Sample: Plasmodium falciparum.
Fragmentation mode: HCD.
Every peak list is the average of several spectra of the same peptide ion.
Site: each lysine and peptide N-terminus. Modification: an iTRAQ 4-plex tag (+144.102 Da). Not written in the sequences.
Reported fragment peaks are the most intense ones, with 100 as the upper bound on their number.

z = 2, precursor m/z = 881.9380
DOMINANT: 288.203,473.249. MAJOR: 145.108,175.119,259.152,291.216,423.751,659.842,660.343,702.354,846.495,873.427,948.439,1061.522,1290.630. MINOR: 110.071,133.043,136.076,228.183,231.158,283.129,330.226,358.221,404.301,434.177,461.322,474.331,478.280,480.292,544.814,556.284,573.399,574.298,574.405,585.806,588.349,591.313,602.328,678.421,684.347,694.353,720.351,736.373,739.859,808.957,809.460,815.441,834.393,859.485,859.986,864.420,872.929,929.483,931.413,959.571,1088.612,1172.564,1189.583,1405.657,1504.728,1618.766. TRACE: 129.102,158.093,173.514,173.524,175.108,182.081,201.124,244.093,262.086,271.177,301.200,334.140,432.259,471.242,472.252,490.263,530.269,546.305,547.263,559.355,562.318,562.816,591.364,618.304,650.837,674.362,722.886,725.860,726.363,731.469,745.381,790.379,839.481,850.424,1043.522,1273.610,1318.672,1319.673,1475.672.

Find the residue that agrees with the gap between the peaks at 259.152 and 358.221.
It works out to 99.069, which fits valine (V) (residue mass 99.068).

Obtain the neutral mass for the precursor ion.
Take the m/z, subtract 1.00728, multiply what remains by 2, and you get 1761.861 Da.

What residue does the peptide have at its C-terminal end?
Arginine, R.

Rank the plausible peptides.
NVDTQINNETSDLR
Match confidence: 0.99

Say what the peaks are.
145.108 [tag ion], 158.093 [y1-NH3+], 175.119 [y1+], 231.158 [a1+], 244.093 [NE internal], 259.152 [b1+], 271.177 [y2-NH3+], 288.203 [y2+], 330.226 [a2+], 358.221 [b2+], 472.252 [y4-H2O+], 473.249 [b3+], 490.263 [y4+], 546.305 [a4+], 556.284 [b4-H2O+], 574.298 [b4+], 591.313 [y5+], 674.362 [a5+], 684.347 [b5-H2O+], 702.354 [b5+], 720.351 [y6+], 815.441 [b6+], 834.393 [y7+], 872.929 [prec-H2O++], 873.427 [prec-NH3++], 929.483 [b7+], 931.413 [y8-NH3+], 948.439 [y8+], 1043.522 [b8+], 1061.522 [y9+], 1172.564 [b9+], 1189.583 [y10+], 1273.610 [b10+], 1290.630 [y11+], 1405.657 [y12+], 1475.672 [b12+], 1504.728 [y13+]